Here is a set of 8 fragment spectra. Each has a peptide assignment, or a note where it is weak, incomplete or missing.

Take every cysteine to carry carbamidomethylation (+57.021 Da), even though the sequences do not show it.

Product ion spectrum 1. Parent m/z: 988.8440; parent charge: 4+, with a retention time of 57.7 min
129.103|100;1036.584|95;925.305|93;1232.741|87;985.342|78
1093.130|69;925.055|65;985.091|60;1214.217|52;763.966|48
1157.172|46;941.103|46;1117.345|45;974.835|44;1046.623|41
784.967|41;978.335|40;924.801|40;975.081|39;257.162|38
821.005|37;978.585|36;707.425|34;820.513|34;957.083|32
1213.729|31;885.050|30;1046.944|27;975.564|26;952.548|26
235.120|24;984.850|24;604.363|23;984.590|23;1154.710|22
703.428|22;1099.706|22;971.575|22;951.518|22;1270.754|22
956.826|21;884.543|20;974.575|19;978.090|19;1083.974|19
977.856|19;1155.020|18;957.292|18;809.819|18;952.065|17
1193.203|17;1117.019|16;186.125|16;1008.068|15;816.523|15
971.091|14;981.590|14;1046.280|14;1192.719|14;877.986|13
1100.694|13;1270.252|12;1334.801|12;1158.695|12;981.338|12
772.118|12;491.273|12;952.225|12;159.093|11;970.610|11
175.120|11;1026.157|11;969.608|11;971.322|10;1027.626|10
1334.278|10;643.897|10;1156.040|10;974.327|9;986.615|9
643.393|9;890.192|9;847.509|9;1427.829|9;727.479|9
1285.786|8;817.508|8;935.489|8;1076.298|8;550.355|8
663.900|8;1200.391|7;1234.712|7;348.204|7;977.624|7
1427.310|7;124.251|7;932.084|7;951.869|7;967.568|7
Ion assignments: [(175.12, "y1"), (727.48, "y7"), (663.90, "y12 2+"), (784.97, "y14 2+"), (877.99, "y16 2+"), (951.52, "y17 2+"), (1008.07, "y18 2+"), (1036.58, "y19 2+"), (1093.13, "y20 2+"), (1157.17, "y21 2+"), (1213.73, "y22 2+"), (1270.25, "y23 2+"), (1334.28, "y24 2+"), (1427.31, "y25 2+"), (951.87, "y25 3+"), (1046.28, "y28 3+"), (1083.97, "y29 3+"), (1117.02, "y30 3+"), (1154.71, "y31 3+"), (1200.39, "y32 3+"), (1232.74, "y33 3+"), (924.80, "y33 4+"), (956.83, "y34 4+"), (257.16, "b3"), (491.27, "b5"), (604.36, "b6"), (703.43, "b7"), (816.52, "b8"), (986.62, "b10"), (1099.71, "b11"), (550.36, "b11 2+"), (1285.79, "b12"), (643.39, "b12 2+"), (707.43, "b13 2+"), (763.97, "b14 2+"), (820.51, "b15 2+"), (884.54, "b16 2+"), (941.10, "b17 2+"), (969.61, "b18 2+"), (1026.16, "b19 2+"), (1192.72, "b22 2+"), (952.55, "y9-H2O"), (932.08, "b17-H2O 2+"), (984.59, "parent-NH3 4+"), (186.13, "internal GK"), (235.12, "internal PH"), (348.20, "internal PHL"), (159.09, "imm(W)"), (643.90, "b12 2+ 13C"), (885.05, "b16 2+ 13C"), (925.06, "y33 4+ 13C"), (925.31, "y33 4+ 13C2"), (957.08, "y34 4+ 13C"), (984.85, "parent-NH3 4+ 13C"), (1046.62, "y28 3+ 13C"), (1117.35, "y30 3+ 13C"), (1270.75, "y23 2+ 13C")]
Sequence: AGKPHLVLGLLWQIIKIGLFADIELSRNEALAALLR (99%)
Precursor mass error: +7.1 ppm | Order taken from the database: A1-G2, G9-L10, A21-D22, I23-E24, L25-E29, A30-L35

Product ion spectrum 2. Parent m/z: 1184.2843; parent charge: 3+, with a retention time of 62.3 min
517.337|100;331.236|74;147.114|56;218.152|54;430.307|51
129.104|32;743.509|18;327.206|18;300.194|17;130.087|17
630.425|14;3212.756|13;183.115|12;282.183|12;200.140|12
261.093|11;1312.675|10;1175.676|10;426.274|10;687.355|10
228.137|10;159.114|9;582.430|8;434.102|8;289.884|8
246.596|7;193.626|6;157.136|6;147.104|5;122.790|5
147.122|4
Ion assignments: [(147.11, "y1"), (218.15, "y2"), (331.24, "y3"), (430.31, "y4"), (517.34, "y5"), (630.43, "y6"), (743.51, "y7"), (228.14, "b3"), (327.21, "b4"), (426.27, "b5"), (129.10, "y1-H2O"), (130.09, "y1-NH3"), (200.14, "a3"), (261.09, "internal ME"), (282.18, "internal LSV-H2O"), (300.19, "internal LSV")]
Sequence: GAVVVLNMVEASREIASTLMESEMMEILSVLAK (90%)
Precursor mass error: +4.1 ppm | Order taken from the database: G1-V3, L6-E26

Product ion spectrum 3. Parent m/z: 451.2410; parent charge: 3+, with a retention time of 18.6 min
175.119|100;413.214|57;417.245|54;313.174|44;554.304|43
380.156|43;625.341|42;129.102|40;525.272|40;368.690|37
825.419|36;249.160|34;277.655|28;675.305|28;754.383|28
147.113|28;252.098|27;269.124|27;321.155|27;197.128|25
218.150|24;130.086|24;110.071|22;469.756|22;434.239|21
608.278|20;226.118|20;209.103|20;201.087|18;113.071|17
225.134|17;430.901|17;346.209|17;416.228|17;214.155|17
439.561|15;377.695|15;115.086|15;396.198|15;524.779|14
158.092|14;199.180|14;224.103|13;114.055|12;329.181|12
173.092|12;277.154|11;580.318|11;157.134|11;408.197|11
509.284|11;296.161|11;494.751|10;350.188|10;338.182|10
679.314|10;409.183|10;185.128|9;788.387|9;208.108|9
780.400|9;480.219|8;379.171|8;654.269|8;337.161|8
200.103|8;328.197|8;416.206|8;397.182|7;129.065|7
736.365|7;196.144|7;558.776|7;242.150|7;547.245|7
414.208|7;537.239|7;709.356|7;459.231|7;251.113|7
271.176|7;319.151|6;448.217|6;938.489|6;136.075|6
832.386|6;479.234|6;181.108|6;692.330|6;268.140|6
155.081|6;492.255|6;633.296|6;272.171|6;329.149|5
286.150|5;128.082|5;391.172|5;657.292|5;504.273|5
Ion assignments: [(147.11, "y1"), (218.15, "y2"), (346.21, "y3"), (417.25, "y4"), (554.30, "y5"), (277.66, "y5 2+"), (625.34, "y6"), (313.17, "y6 2+"), (754.38, "y7"), (377.70, "y7 2+"), (825.42, "y8"), (413.21, "y8 2+"), (469.76, "y9 2+"), (286.15, "b2"), (414.21, "b3"), (129.10, "y1-H2O"), (130.09, "y1-NH3"), (328.20, "y3-H2O"), (329.18, "y3-NH3"), (736.37, "y7-H2O"), (368.69, "y7-H2O 2+"), (524.78, "y10-H2O 2+"), (525.27, "y10-NH3 2+"), (268.14, "b2-H2O"), (269.12, "b2-NH3"), (396.20, "b3-H2O"), (397.18, "b3-NH3"), (509.28, "b4-H2O"), (580.32, "b5-H2O"), (709.36, "b6-H2O"), (780.40, "b7-H2O"), (459.23, "b8-H2O 2+"), (494.75, "b9-H2O 2+"), (558.78, "b10-H2O 2+"), (157.13, "internal LA-CO"), (173.09, "internal AE-CO"), (181.11, "internal AH-CO"), (185.13, "internal LA"), (200.10, "internal AQ"), (201.09, "internal AE"), (209.10, "internal AH"), (214.16, "internal QL-CO"), (242.15, "internal QL"), (337.16, "internal HAQ"), (408.20, "internal AHAQ"), (409.18, "internal AEAH"), (110.07, "imm(H)")]
Sequence: Q(+0.98)RQLAEAHAQAK (80%) or QR(+0.98)QLAEAHAQAK (15%)
Positional isomers that this scan does not fully resolve.

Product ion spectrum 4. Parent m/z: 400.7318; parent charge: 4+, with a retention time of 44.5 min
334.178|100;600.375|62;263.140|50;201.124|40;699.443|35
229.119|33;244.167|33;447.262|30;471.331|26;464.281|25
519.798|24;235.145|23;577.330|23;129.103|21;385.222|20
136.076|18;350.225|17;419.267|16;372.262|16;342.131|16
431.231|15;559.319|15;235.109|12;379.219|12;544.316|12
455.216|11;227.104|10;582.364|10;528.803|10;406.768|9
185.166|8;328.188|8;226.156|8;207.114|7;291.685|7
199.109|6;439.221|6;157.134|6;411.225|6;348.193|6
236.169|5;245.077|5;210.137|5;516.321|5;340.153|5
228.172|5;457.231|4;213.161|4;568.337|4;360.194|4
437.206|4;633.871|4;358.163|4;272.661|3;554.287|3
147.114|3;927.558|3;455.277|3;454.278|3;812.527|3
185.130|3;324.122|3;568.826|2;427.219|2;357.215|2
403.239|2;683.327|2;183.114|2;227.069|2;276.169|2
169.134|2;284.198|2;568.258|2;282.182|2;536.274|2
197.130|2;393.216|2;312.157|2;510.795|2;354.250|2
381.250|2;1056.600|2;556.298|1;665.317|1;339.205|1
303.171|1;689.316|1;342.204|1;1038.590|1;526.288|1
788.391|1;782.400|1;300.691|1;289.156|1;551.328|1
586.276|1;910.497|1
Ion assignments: [(147.11, "y1"), (244.17, "y2"), (372.26, "y3"), (471.33, "y4"), (236.17, "y4 2+"), (600.38, "y5"), (300.69, "y5 2+"), (699.44, "y6"), (350.23, "y6 2+"), (812.53, "y7"), (406.77, "y7 2+"), (927.56, "y8"), (464.28, "y8 2+"), (1056.60, "y9"), (528.80, "y9 2+"), (577.33, "y10 2+"), (385.22, "y10 3+"), (633.87, "y11 2+"), (263.14, "b2"), (334.18, "b3"), (447.26, "b4"), (544.32, "b5"), (788.39, "b7"), (129.10, "y1-H2O"), (226.16, "y2-H2O"), (354.25, "y3-H2O"), (582.36, "y5-H2O"), (291.69, "y5-H2O 2+"), (455.28, "y8-H2O 2+"), (1038.59, "y9-H2O"), (519.80, "y9-H2O 2+"), (235.15, "a2"), (419.27, "a4"), (516.32, "a5"), (157.13, "internal AL-CO"), (185.13, "internal AL"), (185.17, "internal LV-CO"), (199.11, "internal PE-CO"), (201.12, "internal DL-CO"), (207.11, "internal YA-CO"), (213.16, "internal LV"), (227.07, "internal ED-H2O"), (227.10, "internal PE"), (228.17, "internal VK"), (229.12, "internal DL"), (235.11, "internal YA"), (245.08, "internal ED"), (282.18, "internal ALP"), (324.12, "internal PED-H2O"), (328.19, "internal DLV"), (339.21, "internal EVK-H2O"), (340.15, "internal EDL-H2O"), (342.13, "internal PED"), (342.20, "internal LVE"), (348.19, "internal YAL"), (357.22, "internal EVK"), (358.16, "internal EDL"), (411.23, "internal ALPE"), (455.22, "internal LPED"), (457.23, "internal EDLV"), (554.29, "internal PEDLV"), (683.33, "internal PEDLVE"), (136.08, "imm(Y)")]
Sequence: VYALPEDLVEVKPK (99%)
Precursor mass error: +3.8 ppm | Order taken from the database: V1-Y2

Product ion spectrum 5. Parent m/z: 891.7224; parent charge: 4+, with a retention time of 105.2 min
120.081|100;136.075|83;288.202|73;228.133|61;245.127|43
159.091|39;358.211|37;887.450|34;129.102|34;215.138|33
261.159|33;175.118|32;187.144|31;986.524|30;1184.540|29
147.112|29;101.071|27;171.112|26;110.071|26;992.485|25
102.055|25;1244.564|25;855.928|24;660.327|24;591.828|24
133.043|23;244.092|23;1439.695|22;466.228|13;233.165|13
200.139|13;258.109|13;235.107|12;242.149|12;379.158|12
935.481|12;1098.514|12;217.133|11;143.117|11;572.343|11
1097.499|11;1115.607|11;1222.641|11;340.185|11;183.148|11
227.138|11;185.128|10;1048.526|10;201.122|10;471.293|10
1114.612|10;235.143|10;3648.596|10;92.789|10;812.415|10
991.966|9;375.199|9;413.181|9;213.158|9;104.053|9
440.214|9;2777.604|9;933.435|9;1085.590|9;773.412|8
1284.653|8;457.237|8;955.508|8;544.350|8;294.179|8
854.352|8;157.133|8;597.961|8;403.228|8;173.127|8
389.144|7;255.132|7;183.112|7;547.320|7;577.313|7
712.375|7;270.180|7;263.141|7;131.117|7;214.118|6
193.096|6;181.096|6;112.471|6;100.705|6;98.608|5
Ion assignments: [(175.12, "y1"), (288.20, "y2"), (403.23, "y3"), (660.33, "y6"), (773.41, "y7"), (887.45, "y8"), (986.52, "y9"), (1085.59, "y10"), (1222.64, "y11"), (1439.70, "y13"), (812.42, "y15 2+"), (855.93, "y16 2+"), (1048.53, "y20 2+"), (215.14, "b2"), (572.34, "b5"), (294.18, "b3-H2O"), (187.14, "a2"), (544.35, "a5"), (242.15, "internal AIG"), (258.11, "internal GAE"), (358.21, "internal PFI"), (471.29, "internal PFII"), (101.07, "imm(Q)"), (102.06, "imm(E)"), (110.07, "imm(H)"), (120.08, "imm(F)"), (133.04, "imm(C(cam))")]
Sequence: LTPFIIQENLNLALNSASAIGCHVVNIGAEDLR with an M+1 precursor (65%) or LTPFIIQENLN(+0.98)LALNSASAIGCHVVNIGAEDLR (5%) or LTPFIIQEN(+0.98)LNLALNSASAIGCHVVNIGAEDLR (5%) or other (25%)

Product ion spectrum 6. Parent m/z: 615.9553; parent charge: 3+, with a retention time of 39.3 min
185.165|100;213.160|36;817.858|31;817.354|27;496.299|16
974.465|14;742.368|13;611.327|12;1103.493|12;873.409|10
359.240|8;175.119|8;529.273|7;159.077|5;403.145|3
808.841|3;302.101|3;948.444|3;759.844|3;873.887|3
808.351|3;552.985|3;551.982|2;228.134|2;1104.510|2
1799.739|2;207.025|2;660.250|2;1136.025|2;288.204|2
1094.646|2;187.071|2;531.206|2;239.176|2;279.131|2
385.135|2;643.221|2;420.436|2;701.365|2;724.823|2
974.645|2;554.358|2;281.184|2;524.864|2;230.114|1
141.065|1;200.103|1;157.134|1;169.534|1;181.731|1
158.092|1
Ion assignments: [(175.12, "y1"), (288.20, "y2"), (359.24, "y3"), (496.30, "y4"), (611.33, "y5"), (742.37, "y6"), (873.41, "y7"), (974.47, "y8"), (1103.49, "y9"), (759.84, "y13 2+"), (817.35, "y14 2+"), (873.89, "y15 2+"), (213.16, "b2"), (158.09, "y1-NH3"), (808.35, "y14-H2O 2+"), (808.84, "y14-NH3 2+"), (185.17, "a2"), (159.08, "internal N(+0.98)A-CO"), (187.07, "internal N(+0.98)A"), (230.11, "internal TQ"), (302.10, "internal N(+0.98)AD"), (403.15, "internal N(+0.98)ADT"), (817.86, "y14 2+ 13C")]
Sequence: VLN(+0.98)ADTQETMMDHALR (70%) or VLNADTQ(+0.98)ETMMDHALR (25%)
Positional isomers that this scan does not fully resolve.

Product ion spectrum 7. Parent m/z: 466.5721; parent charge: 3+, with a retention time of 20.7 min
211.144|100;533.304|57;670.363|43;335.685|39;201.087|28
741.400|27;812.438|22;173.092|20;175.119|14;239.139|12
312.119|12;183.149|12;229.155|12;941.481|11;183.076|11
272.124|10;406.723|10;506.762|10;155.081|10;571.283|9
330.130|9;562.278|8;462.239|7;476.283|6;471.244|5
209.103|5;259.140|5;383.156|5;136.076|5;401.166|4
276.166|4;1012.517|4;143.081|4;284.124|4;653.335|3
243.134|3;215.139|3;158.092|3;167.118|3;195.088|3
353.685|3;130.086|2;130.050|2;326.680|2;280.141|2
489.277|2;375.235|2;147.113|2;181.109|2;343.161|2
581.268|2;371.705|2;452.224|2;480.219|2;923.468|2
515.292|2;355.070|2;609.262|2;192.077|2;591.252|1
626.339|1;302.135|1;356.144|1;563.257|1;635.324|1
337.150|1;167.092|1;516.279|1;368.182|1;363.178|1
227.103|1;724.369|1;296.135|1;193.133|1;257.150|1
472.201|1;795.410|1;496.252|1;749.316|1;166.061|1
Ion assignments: [(175.12, "y1"), (276.17, "y2"), (375.24, "y3"), (476.28, "y4"), (533.30, "y5"), (670.36, "y6"), (335.69, "y6 2+"), (741.40, "y7"), (812.44, "y8"), (406.72, "y8 2+"), (941.48, "y9"), (471.24, "y9 2+"), (1012.52, "y10"), (506.76, "y10 2+"), (571.28, "y11 2+"), (257.15, "b2"), (158.09, "y1-NH3"), (259.14, "y2-NH3"), (515.29, "y5-H2O"), (516.28, "y5-NH3"), (653.34, "y6-NH3"), (326.68, "y6-H2O 2+"), (724.37, "y7-NH3"), (795.41, "y8-NH3"), (923.47, "y9-H2O"), (462.24, "y9-H2O 2+"), (562.28, "y11-H2O 2+"), (239.14, "b2-H2O"), (368.18, "b3-H2O"), (229.16, "a2"), (143.08, "internal AA"), (167.09, "internal HG-CO"), (173.09, "internal EA-CO"), (181.11, "internal AH-CO"), (183.08, "internal EA-H2O"), (195.09, "internal HG"), (201.09, "internal EA"), (209.10, "internal AH"), (215.14, "internal IE-CO"), (243.13, "internal IE"), (272.12, "internal AEA"), (280.14, "internal AAH"), (296.14, "internal HGT"), (312.12, "internal EAE-H2O"), (330.13, "internal EAE"), (343.16, "internal AEAA"), (401.17, "internal EAEA")]
Sequence: (+42.01)-TIEAEAAHGTVTR (99%)
Precursor mass error: -0.1 ppm | Order taken from the database: T1-I2

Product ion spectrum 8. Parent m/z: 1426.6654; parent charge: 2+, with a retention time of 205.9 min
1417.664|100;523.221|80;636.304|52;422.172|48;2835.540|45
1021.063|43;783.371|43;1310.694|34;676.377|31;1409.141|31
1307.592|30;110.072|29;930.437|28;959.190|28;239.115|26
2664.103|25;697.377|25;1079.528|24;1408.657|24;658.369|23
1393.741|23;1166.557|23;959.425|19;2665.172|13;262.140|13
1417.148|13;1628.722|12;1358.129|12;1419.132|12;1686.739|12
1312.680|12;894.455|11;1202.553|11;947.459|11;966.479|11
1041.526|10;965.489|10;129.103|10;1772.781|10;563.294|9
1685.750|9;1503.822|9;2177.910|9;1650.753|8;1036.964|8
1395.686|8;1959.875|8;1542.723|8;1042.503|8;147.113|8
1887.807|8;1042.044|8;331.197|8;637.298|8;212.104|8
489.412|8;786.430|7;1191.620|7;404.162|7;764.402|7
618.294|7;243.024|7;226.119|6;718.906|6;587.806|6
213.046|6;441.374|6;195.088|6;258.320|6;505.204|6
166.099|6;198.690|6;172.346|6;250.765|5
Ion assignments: [(147.11, "y1"), (262.14, "y2"), (422.17, "y3"), (523.22, "y4"), (636.30, "y5"), (783.37, "y6"), (930.44, "y7"), (1202.55, "y10"), (1686.74, "y15"), (1887.81, "y17"), (1307.59, "y25 2+"), (1358.13, "y26 2+"), (239.12, "b2"), (563.29, "b6"), (676.38, "b7"), (894.46, "b9"), (965.49, "b10"), (1079.53, "b11"), (1166.56, "b12"), (1650.75, "b17"), (129.10, "y1-H2O"), (404.16, "y3-H2O"), (505.20, "y4-H2O"), (618.29, "y5-H2O"), (658.37, "b7-H2O"), (1417.66, "parent-H2O 2+"), (212.10, "internal PN"), (110.07, "imm(H)")]
Sequence: HTGPGLLSMANSGPNTN(+0.98)GSQFFLTCDK (60%) or HTGPGLLSMANSGPN(+0.98)TNGSQFFLTCDK (35%)
Positional isomers that this scan does not fully resolve.

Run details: Sample source (organism): Homo sapiens. Proteins were cut into peptides with trypsin. Fragmentation method: HCD.